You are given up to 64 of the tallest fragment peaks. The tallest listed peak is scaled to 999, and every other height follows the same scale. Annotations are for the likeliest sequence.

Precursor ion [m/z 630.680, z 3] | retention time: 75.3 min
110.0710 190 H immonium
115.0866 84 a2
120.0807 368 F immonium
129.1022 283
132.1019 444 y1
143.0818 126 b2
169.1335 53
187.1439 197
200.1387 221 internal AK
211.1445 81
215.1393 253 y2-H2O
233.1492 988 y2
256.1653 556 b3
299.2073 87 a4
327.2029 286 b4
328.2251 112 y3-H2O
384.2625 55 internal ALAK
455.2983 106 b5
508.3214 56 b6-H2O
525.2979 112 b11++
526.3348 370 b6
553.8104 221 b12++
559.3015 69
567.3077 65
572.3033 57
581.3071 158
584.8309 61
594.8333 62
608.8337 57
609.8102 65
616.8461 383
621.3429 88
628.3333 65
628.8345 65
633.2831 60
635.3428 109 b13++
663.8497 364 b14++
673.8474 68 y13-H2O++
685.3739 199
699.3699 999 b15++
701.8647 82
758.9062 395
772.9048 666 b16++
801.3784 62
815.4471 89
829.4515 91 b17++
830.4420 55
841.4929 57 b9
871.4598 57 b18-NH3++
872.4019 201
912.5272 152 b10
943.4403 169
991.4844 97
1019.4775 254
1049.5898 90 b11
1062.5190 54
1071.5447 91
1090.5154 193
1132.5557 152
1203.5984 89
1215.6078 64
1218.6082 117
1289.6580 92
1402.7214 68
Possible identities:
1) AALAKAPFAAHGYGAFLTL	secure
Modifications: none
Elemental formula: C91H136N22O22
Matched intensity: 62%
Bond coverage: 15 of 18
Protein: Proteasome subunit beta type-2 (PSMB2, P49721)
Taxon: Homo sapiens

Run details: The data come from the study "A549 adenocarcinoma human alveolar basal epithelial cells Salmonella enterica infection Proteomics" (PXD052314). Species listed for the study: Escherichia coli and Homo sapiens. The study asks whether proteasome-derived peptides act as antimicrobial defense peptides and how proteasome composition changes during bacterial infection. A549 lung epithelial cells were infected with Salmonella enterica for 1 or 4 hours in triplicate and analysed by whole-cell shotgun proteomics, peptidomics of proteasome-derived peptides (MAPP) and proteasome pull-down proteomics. The sample: strain: A549; material: cells. These peptides were analyzed without prior protease digestion. Tandem mass spectra were obtained on Orbitrap Exploris 480 by means of HCD fragmentation.